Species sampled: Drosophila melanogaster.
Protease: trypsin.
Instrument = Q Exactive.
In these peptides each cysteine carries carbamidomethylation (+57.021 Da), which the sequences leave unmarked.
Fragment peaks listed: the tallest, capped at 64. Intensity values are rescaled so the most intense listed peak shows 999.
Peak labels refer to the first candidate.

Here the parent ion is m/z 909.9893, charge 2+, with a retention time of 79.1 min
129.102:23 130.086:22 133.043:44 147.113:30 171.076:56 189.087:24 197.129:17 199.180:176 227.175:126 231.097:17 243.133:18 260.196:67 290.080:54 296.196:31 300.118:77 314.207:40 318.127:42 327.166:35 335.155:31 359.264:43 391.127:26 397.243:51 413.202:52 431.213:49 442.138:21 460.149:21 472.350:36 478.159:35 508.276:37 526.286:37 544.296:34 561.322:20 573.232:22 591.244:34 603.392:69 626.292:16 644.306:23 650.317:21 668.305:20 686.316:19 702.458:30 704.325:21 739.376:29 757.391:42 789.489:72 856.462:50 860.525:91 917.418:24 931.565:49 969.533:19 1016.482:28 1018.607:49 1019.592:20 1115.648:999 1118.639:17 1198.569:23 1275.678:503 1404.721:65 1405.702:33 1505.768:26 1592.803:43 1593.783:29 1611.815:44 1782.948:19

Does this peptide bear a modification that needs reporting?
Modifications to report: none.

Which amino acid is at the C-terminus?
Lysine (K).

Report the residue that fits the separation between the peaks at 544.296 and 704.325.
Here the gap is 160.029, a match for cysteine (C) with carbamidomethylation with its residue mass of 160.031.

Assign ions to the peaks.
y1+ = 147.113, y2+ = 260.196, y3+ = 359.264, y4+ = 472.350, y5+ = 603.392, y6+ = 702.458, y7+ = 789.489, y8+ = 860.525, y9+ = 931.565, y11+ = 1115.648, y12+ = 1275.678, y13+ = 1404.721, y14+ = 1505.768, y15+ = 1592.803, b2+ = 227.175, b3+ = 314.207, b5+ = 544.296, b6+ = 704.325, y1-H2O+ = 129.102, y1-NH3+ = 130.086, b3-H2O+ = 296.196, b4-H2O+ = 397.243, b5-H2O+ = 526.286, b6-H2O+ = 686.316, b12-H2O+ = 1198.569, a2+ = 199.180, internal ST-H2O = 171.076, internal ST = 189.087, internal TE = 231.097, internal EC = 290.080, internal STE-H2O = 300.118, internal STE = 318.127, internal PSAA = 327.166, internal TEC = 391.127, internal LSTE = 431.213, internal STEC = 478.159, immonium C(cam) = 133.043

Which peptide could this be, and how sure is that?
LLSTECPSAASVMLVLK - confident, 99%

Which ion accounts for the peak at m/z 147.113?
m/z 147.113: y1+, the last residue (K), charge 1+.

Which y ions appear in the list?
y1, y2, y3, y4, y5, y6, y7, y8, y9, y11, y12, y13, y14 and y15.

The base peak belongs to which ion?
m/z 1115.648 is assigned as y11+, that is, the last 11 residues (PSAASVMLVLK), charge 1+.

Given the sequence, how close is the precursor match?
Theoretical m/z 909.9888; mass error +0.5 ppm.